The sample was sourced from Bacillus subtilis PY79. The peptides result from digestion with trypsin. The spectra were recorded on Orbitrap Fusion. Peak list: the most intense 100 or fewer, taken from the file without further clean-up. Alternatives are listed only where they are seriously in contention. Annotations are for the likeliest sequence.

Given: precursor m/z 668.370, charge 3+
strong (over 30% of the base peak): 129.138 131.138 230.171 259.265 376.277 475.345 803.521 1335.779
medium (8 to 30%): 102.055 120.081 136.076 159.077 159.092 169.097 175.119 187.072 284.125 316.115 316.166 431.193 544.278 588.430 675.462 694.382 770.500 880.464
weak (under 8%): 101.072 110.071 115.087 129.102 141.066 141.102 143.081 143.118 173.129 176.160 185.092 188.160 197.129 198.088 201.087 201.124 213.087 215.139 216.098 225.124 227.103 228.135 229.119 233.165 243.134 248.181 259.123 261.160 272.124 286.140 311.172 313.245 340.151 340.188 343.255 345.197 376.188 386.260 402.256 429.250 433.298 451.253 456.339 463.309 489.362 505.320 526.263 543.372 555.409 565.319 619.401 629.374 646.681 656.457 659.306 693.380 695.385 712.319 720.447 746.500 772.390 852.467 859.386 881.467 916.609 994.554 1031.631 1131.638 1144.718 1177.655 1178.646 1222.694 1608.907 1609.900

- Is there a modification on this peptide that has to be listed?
  Yes, it bears a TMT 6/10/11-plex tag on K17.

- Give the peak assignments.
    376.277 y1
  475.345 y2
  588.430 y3
  675.462 y4
  746.500 y5
  803.521 y6
  916.609 y7
  1031.631 y8
  1144.718 y9
  187.072 b2
  316.115 b3
  712.319 b7
  859.386 b8
  159.077 a2
  198.088 internal GAS-H2O
  216.098 internal GAS
  284.125 internal DPA
  286.140 internal DIG
  316.166 internal PAF
  376.188 internal FLD
  429.250 internal PAFL
  431.193 internal DPAF
  544.278 internal PAFLD
  102.055 imm. E
  120.081 imm. F
  230.171 tag ion
  129.138 reporter ion
  131.138 reporter ion

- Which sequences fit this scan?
  DAEIDPAFLDIGASLVK[+229.1629]
Confidence: 99%

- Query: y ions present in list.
  y1, y2, y3, y4, y5, y6, y7, y8 and y9.

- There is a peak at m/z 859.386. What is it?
  The identity of the m/z 859.386 peak is b8: the first 8 residues (DAEIDPAF), charge 1+.

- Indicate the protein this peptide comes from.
  Uncharacterized protein YugN (yugN, O05246), residues 110 to 126.

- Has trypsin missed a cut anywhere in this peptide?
  No, none.